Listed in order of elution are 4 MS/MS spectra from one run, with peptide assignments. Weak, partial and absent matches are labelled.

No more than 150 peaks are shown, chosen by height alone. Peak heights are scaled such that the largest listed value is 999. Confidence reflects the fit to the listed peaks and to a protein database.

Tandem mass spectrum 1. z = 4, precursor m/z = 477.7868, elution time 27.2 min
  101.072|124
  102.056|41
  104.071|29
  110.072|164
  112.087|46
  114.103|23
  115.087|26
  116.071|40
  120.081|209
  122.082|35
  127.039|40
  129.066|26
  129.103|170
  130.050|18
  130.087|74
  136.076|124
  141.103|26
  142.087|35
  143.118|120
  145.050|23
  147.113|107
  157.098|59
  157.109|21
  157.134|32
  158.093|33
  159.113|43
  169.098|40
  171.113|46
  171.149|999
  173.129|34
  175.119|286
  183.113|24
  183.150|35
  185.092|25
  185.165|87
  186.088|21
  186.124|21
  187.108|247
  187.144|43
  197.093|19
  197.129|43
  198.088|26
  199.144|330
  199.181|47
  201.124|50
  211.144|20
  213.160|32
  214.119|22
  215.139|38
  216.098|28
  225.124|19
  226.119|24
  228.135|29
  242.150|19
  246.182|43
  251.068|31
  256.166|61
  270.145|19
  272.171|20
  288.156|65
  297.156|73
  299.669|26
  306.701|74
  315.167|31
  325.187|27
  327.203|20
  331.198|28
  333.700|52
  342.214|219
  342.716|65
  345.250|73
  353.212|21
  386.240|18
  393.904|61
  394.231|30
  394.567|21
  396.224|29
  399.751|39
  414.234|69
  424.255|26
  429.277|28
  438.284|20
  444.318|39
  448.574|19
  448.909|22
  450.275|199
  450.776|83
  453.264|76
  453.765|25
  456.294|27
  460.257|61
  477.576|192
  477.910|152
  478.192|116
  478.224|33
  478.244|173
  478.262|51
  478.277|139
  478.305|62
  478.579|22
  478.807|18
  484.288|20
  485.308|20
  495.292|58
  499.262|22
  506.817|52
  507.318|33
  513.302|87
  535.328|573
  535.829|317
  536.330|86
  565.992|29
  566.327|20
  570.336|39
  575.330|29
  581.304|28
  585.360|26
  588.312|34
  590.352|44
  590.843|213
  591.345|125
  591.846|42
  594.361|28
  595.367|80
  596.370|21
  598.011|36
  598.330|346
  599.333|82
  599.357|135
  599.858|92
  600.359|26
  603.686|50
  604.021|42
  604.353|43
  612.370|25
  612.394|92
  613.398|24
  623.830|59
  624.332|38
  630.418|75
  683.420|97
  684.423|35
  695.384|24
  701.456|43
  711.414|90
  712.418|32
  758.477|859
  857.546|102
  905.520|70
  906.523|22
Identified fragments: 101.072 imm. Q, 112.087 imm. R-NH3, 157.109 y1-H2O, 158.093 y1-NH3, 175.119 y1, 185.165 a2, 213.160 b2, 299.669 b5^2+, 306.701 y5^2+, 399.751 y6^2+, 438.284 PAIR internal, 450.275 y7^2+, 450.776 y7^2+ iso1, 456.294 a4, 484.288 b4, 499.262 LRDN internal, 506.817 y8^2+, 507.318 y8^2+ iso1, 535.328 y9^2+, 535.829 y9^2+ iso1, 536.330 y9^2+ iso2, 565.992 y14^3+, 566.327 y14^3+ iso1, 570.336 a5, 581.304 b5-NH3, 590.352 y10-H2O^2+, 590.843 y10-NH3^2+, 591.345 y10-NH3^2+ iso1, 591.846 y10-NH3^2+ iso2, 595.367 y5-NH3, 596.370 y5-NH3 iso1, 598.330 b5, 599.333 b5 iso1, 599.357 y10^2+, 599.858 y10^2+ iso1, 600.359 y10^2+ iso2, 603.686 y15^3+, 604.021 y15^3+ iso1, 604.353 y15^3+ iso2, 612.394 y5, 613.398 y5 iso1, 683.420 a6, 684.423 a6 iso1, 711.414 b6, 712.418 b6 iso1
Potential peptides:
#1 VLRDNIQGITK(cm)PAIRR - favoured, 75%

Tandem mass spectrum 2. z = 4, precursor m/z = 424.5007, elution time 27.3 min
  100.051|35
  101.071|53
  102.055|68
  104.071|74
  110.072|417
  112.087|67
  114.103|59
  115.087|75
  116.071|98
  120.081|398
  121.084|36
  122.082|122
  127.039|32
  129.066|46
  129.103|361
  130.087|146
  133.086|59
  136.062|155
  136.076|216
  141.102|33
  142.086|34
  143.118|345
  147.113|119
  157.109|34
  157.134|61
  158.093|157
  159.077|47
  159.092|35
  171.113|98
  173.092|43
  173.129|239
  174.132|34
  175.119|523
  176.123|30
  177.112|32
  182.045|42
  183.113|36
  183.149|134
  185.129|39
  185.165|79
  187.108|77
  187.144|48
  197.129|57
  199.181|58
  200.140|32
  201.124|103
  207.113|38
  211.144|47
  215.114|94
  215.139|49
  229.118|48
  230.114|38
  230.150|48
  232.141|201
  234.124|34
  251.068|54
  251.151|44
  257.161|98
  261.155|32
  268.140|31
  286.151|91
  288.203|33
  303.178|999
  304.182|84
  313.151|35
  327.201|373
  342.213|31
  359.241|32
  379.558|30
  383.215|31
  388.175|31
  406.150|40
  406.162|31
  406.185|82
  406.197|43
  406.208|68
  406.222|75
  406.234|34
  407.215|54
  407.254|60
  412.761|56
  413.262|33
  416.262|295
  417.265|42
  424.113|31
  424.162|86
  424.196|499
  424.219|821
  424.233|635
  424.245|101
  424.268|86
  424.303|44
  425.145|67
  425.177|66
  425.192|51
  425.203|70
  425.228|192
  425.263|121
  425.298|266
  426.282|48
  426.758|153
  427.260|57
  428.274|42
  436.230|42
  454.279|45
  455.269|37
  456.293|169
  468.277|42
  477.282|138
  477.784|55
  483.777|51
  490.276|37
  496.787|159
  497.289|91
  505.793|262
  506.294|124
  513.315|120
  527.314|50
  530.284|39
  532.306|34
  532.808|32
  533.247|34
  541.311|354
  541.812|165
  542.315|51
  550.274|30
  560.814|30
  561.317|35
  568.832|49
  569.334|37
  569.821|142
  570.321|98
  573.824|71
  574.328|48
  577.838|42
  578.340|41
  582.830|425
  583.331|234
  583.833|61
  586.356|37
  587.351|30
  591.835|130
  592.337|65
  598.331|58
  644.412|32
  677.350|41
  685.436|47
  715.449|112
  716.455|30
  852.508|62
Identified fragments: 101.071 GA-CO internal, 110.072 imm. H, 112.087 imm. R-NH3, 120.081 imm. F, 121.084 imm. F iso1, 129.066 GA internal, 143.118 a2, 157.109 y1-H2O, 157.134 IA-CO internal, 158.093 y1-NH3, 159.077 TG internal, 171.113 b2, 173.092 AT internal, 175.119 y1, 176.123 y1 iso1, 183.149 PI-CO internal, 185.129 IA internal, 211.144 PI internal, 215.114 y2-NH3, 230.114 TGA internal, 232.141 y2, 257.161 y5^2+, 286.151 y3-NH3, 303.178 y3, 304.182 y3 iso1, 416.262 y4, 417.265 y4 iso1, 426.758 b8^2+, 427.260 b8^2+ iso1, 468.277 b9-H2O^2+, 477.282 b9^2+, 477.784 b9^2+ iso1, 496.787 b10-H2O^2+, 497.289 b10-H2O^2+ iso1, 505.793 b10^2+, 506.294 b10^2+ iso1, 513.315 y5, 532.306 b11-H2O^2+, 532.808 b11-H2O^2+ iso1, 541.311 b11^2+, 541.812 b11^2+ iso1, 542.315 b11^2+ iso2, 582.830 b12-H2O^2+, 583.331 b12-H2O^2+ iso1, 583.833 b12-H2O^2+ iso2, 591.835 b12^2+, 592.337 b12^2+ iso1, 644.412 b6, 715.449 b7, 716.455 b7 iso1, 852.508 b8
Potential peptides:
#1 AVLK(me)FAAHTGATPIAGR - favoured, 80%

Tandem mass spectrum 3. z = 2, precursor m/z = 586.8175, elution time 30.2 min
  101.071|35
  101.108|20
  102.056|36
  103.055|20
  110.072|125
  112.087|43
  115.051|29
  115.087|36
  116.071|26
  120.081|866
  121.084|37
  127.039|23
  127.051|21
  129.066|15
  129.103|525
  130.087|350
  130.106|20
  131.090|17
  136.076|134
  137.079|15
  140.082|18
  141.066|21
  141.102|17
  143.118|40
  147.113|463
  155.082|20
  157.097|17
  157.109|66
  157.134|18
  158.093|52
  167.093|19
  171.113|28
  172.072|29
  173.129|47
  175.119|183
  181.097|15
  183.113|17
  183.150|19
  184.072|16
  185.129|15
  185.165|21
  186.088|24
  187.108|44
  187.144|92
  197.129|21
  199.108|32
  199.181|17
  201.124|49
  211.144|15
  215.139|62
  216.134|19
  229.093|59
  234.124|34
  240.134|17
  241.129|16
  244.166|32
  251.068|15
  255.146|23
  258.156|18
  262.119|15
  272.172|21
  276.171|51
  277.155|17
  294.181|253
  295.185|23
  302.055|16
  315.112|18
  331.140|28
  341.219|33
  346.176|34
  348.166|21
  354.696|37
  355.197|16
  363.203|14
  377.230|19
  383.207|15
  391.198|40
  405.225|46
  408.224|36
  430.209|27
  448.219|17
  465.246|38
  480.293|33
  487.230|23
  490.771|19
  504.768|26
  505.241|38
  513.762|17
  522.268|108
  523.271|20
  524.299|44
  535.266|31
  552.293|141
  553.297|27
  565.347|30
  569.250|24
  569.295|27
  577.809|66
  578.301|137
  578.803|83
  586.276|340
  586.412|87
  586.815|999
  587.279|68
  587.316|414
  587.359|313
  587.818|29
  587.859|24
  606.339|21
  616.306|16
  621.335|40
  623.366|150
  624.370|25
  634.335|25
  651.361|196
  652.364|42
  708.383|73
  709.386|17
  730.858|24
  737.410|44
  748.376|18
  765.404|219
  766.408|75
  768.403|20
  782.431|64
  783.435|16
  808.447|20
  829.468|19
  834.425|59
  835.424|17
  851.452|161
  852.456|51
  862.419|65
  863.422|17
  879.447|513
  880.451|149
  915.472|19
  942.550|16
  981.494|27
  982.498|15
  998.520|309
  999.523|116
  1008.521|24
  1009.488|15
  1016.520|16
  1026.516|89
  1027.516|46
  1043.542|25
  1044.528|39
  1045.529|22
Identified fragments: 101.108 imm. K, 112.087 imm. R-NH3, 115.051 GG internal, 120.081 imm. F, 121.084 imm. F iso1, 129.103 y1-H2O, 130.087 y1-NH3, 130.106 y1-H2O iso1, 131.090 y1-NH3 iso1, 147.113 y1, 157.097 VG internal, 172.072 GN internal, 229.093 GGN internal, 234.124 NF-CO internal, 241.129 b2-NH3, 258.156 b2, 262.119 NF internal, 276.171 y2-H2O, 277.155 y2-NH3, 294.181 y2, 295.185 y2 iso1, 354.696 b6^2+, 355.197 b6^2+ iso1, 377.230 a3, 383.207 b7^2+, 391.198 y3-NH3, 405.225 b3, 408.224 y3, 448.219 y4-NH3, 465.246 y4, 505.241 y5-NH3, 513.762 b9^2+, 522.268 y5, 523.271 y5 iso1, 524.299 a4, 535.266 b4-NH3, 552.293 b4, 553.297 b4 iso1, 577.809 p-H2O^2+, 578.301 p-NH3^2+, 578.803 p-NH3^2+ iso1, 586.815 p^2+, 587.316 p^2+ iso1, 587.818 p^2+ iso2, 621.335 y6, 623.366 a5, 624.370 a5 iso1, 634.335 b5-NH3, 651.361 b5, 652.364 b5 iso1, 708.383 b6, 709.386 b6 iso1, 737.410 a7, 748.376 b7-NH3, 765.404 b7, 766.408 b7 iso1, 768.403 y7, 851.452 a8, 852.456 a8 iso1, 862.419 b8-NH3, 863.422 b8-NH3 iso1, 879.447 b8, 880.451 b8 iso1, 915.472 y8, 998.520 a9, 999.523 a9 iso1, 1009.488 b9-NH3, 1016.520 y9, 1026.516 b9, 1027.516 b9 iso1
Potential peptides:
#1 RTFFVGGNFK - secure, 99%

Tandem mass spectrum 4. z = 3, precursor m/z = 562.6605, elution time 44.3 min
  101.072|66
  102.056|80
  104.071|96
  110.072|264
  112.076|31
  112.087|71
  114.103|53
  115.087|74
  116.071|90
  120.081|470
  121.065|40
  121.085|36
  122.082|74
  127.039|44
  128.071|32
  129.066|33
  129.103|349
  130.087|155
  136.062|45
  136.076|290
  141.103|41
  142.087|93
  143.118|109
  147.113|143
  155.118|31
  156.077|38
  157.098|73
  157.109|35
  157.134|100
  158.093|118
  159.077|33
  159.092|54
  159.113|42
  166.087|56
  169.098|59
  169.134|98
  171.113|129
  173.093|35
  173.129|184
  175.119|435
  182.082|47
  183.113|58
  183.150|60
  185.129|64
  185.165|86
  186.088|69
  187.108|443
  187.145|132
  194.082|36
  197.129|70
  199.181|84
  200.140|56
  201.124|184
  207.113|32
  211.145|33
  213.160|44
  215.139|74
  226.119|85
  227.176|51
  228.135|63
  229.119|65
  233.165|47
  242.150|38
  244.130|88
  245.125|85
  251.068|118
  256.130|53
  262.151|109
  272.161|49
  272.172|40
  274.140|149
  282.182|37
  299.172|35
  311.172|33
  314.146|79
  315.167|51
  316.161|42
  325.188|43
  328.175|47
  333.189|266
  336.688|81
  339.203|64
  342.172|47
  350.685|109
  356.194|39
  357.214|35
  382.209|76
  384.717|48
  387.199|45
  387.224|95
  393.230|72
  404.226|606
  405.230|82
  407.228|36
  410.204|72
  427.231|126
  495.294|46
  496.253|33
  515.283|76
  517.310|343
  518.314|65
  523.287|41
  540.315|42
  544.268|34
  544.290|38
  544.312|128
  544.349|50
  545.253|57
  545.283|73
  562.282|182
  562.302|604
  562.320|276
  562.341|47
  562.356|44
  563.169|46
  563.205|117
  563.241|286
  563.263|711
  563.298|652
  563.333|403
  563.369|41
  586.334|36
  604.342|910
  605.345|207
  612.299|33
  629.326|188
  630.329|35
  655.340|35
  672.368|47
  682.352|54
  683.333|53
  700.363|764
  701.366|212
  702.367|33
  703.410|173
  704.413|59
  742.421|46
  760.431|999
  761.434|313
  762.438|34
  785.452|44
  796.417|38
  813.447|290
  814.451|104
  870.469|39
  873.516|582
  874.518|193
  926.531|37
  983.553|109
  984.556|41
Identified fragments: 101.072 GA-CO internal, 112.087 imm. R-NH3, 129.066 GA internal, 129.103 GV-CO internal, 143.118 LG-CO internal, 157.098 GV internal, 157.109 y1-H2O, 157.134 AI-CO internal, 158.093 y1-NH3, 159.077 AS internal, 159.113 VS-CO internal, 169.098 VS-H2O internal, 171.113 LG internal, 173.129 SL-CO internal, 175.119 y1, 183.113 SL-H2O internal, 185.129 AI internal, 186.088 AN internal, 187.108 VS internal, 199.181 IL-CO internal, 201.124 SL internal, 226.119 GVS-H2O internal, 227.176 IL internal, 242.150 LGA internal, 244.130 GVS internal, 245.125 y2-NH3, 256.130 b2-H2O, 262.151 y2, 272.161 SLA internal, 274.140 b2, 299.172 NAI internal, 314.146 GANA internal, 315.167 b6^2+, 316.161 y3-NH3, 333.189 y3, 342.172 b7-NH3^2+, 350.685 b7^2+, 356.194 LGAN internal, 357.214 K(cm)LG internal, 387.199 y4-NH3, 387.224 b3, 404.226 y4, 405.230 y4 iso1, 407.228 b8^2+, 515.283 b5, 517.310 y5, 518.314 y5 iso1, 604.342 y6, 605.345 y6 iso1, 612.299 b6-NH3, 629.326 b6, 630.329 b6 iso1, 672.368 a7, 682.352 b7-H2O, 683.333 b7-NH3, 700.363 b7, 701.366 b7 iso1, 702.367 b7 iso2, 703.410 y7, 704.413 y7 iso1, 742.421 y8-H2O, 760.431 y8, 761.434 y8 iso1, 762.438 y8 iso2, 785.452 a8, 796.417 b8-NH3, 813.447 b8, 814.451 b8 iso1, 873.516 y9, 874.518 y9 iso1, 926.531 b9, 983.553 b10, 984.556 b10 iso1
Potential peptides:
#1 SK(cm)LGANAILGVSLAASR - favoured, 75%

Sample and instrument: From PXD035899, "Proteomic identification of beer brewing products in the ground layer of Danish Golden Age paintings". Conditions of this sample: material: painting ground layer (canvas). Digestion: trypsin. For these measurements the instrument was Q Exactive HF and fragmentation was done by HCD.